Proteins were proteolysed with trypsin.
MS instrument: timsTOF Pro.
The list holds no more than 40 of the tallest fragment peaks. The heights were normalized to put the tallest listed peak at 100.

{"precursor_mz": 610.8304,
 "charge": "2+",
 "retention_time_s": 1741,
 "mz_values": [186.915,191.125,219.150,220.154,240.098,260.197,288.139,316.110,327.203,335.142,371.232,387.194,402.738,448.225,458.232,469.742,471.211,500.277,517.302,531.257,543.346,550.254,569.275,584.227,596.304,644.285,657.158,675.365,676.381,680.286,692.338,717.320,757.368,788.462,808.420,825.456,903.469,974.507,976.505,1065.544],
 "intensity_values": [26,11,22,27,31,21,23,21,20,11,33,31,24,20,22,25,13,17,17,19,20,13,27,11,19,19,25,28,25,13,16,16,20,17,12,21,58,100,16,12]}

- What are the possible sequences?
  VFADLSAQELK
Match confidence: confident, 99%

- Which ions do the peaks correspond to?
  974.507 is y9, 903.469 is y8, 371.232 is y3-H2O, 675.365 is y6, 219.150 is a2, 260.197 is y2, 500.277 is y4-NH3, 517.302 is y4, 788.462 is y7

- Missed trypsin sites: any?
  No missed cleavages.

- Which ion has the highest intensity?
  m/z 974.507: y9, the last 9 residues (ADLSAQELK), charge 1+.

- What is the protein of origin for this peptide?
  Amine oxidase (JEQ12_015924, A0A836A5T0), residues 37 to 47; it is shared, with other genes numbering 1.

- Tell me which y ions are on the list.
  y2, y4, y6, y7, y8 and y9.